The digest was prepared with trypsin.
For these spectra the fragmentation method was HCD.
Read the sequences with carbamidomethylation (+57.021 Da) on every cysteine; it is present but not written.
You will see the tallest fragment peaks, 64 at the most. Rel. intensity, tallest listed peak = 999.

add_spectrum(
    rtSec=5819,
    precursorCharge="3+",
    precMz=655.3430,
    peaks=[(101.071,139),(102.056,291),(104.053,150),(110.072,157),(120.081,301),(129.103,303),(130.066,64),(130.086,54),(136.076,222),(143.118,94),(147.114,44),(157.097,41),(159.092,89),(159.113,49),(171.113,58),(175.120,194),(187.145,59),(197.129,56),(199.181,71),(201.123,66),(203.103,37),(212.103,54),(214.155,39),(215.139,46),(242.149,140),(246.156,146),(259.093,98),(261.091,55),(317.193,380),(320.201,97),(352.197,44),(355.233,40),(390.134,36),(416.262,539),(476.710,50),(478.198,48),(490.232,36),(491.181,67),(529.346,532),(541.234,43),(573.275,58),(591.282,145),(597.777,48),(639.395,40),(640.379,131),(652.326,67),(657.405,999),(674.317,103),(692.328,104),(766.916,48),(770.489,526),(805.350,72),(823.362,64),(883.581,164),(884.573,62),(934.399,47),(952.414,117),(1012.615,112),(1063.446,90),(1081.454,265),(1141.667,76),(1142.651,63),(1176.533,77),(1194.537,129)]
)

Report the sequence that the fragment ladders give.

A precursor at m/z 655.3430 with charge 3+ means a neutral mass of 1963.007 Da.

From a start of water plus a proton (19.018), the y ions read from the C-terminal end:
y1 175.120: +156.102 = R
y2 246.156: +71.036 = A
y3 317.193: +71.037 = A
y4 416.262: +99.069 = V
y5 529.346: +113.084 = L/I
y6 657.405: +128.059 = Q
y7 770.489: +113.084 = L/I
y8 883.581: +113.092 = L/I
y9 1012.615: +129.034 = E
y10 1141.667: +129.052 = E
Mass difference, last y ion to MH+: 822.35 = residues left unassigned

b series, N-terminal end first, starting from the mass of a proton (1.007):
b2 203.103: +202.096 = a gap that fits A + M, or T + T (order open)
b 478.198: +275.095 = a gap that fits M(+15.99) + Q (order open)
b 591.282: +113.084 = L/I
b 692.328: +101.046 = T
b 823.362: +131.034 = M
b 952.414: +129.052 = E
b 1081.454: +129.040 = E
b 1194.537: +113.083 = L/I

That gives [gap 202.096][gap 275.095]LTMEELLQLVAAR; these steps do not settle the rest. L = Leu or Ile.

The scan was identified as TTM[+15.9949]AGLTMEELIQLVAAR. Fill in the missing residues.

The gap of 202.096 is TT, calculated 202.095.
The gap of 275.095 is M[+15.9949]AG, calculated 275.094.
Whole peptide: calculated 1963.012 Da, measured 1963.007.

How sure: 0.99
Assigned peaks:
101.07  Q immonium
102.06  E immonium
104.05  M immonium
143.12  GL-CO internal
171.11  GL internal
175.12  y1
187.15  LT-CO internal
197.13  LT-H2O internal
203.10  b2
214.16  IQ-CO internal
215.14  LT internal
242.15  IQ internal
246.16  y2
259.09  EE internal
261.09  ME internal
317.19  y3
355.23  LIQ internal
390.13  MEE internal
416.26  y4
478.20  b5
491.18  TMEE internal
529.35  y5
573.28  b6-H2O
591.28  b6
640.38  y6-NH3
657.41  y6
674.32  b7-H2O
692.33  b7
770.49  y7
823.36  b8
883.58  y8
934.40  b9-H2O
952.41  b9
1012.62  y9
1063.45  b10-H2O
1081.45  b10
1141.67  y10
1176.53  b11-H2O
1194.54  b11